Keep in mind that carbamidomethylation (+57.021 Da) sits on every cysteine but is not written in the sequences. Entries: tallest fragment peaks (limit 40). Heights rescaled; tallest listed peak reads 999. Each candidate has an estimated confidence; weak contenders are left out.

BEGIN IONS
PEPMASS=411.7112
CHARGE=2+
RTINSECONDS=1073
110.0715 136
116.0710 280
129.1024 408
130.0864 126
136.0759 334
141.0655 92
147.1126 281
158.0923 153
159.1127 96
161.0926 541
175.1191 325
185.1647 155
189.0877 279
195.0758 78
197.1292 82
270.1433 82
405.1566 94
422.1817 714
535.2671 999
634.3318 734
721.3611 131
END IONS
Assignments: y1-NH3 158.0923, a2 161.0926, y1 175.1191, b2 189.0877, b3-H2O 270.1433, y3-NH3 405.1566, y3 422.1817, y4 535.2671, y5 634.3318, y6 721.3611
Candidate sequences:
  TSVISCR (prob. 99%)
Formula: C32H59N11O12S
Taxon: Homo sapiens
Neutral mass: 821.408 Da

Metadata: Organism(s): Homo sapiens. The study examines how NLRP6 regulates PTEN stability through autophagic degradation of p85α. NLRP6-neighbouring proteins were identified by APEX2 proximity labelling with streptavidin enrichment. Ubiquitination of p85α was detected by anti-Flag immunoprecipitation of Flag-tagged p85α followed by GeLC-MS/MS. The single run provided is the p85α ubiquitination analysis. Conditions of this sample: treatment: Flag-p85α plasmid transfection; extract: anti-Flag immunoprecipitation, SDS-PAGE in-gel digest. Digestion enzyme: trypsin. Measured on Q Exactive (HCD).